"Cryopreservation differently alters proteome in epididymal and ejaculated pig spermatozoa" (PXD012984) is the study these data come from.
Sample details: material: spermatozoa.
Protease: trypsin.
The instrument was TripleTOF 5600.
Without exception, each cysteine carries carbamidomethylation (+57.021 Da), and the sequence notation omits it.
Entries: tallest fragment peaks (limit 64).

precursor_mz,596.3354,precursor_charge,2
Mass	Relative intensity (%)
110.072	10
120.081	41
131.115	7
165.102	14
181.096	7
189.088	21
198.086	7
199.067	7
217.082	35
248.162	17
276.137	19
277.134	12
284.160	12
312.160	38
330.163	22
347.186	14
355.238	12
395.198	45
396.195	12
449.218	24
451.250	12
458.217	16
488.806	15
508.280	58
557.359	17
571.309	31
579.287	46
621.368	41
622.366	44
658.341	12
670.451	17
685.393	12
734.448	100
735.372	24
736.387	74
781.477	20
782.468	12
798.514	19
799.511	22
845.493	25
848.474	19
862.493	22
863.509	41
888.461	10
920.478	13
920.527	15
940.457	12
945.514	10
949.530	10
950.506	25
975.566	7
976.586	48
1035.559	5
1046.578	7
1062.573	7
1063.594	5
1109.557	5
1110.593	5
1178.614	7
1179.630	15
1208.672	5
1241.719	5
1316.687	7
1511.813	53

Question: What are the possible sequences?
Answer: DTLQLLLM(ox)TK, confident

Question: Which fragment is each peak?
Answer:
m/z 189.088: a2
m/z 217.082: b2
m/z 248.162: y2
m/z 312.160: b3-H2O
m/z 330.163: b3
m/z 395.198: y3
m/z 458.217: b4
m/z 508.280: y4
m/z 571.309: b5
m/z 621.368: y5
m/z 670.451: y6-CH4SO
m/z 734.448: y6
m/z 798.514: y7-CH4SO
m/z 845.493: y7-NH3
m/z 862.493: y7

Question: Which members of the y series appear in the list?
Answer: y2, y3, y4, y5, y6 and y7.

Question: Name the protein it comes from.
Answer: Tektin (TEKT5, A0A8D0SDI5), residues 439 to 448; it is shared, with other genes numbering 1.

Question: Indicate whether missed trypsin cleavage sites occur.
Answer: Zero.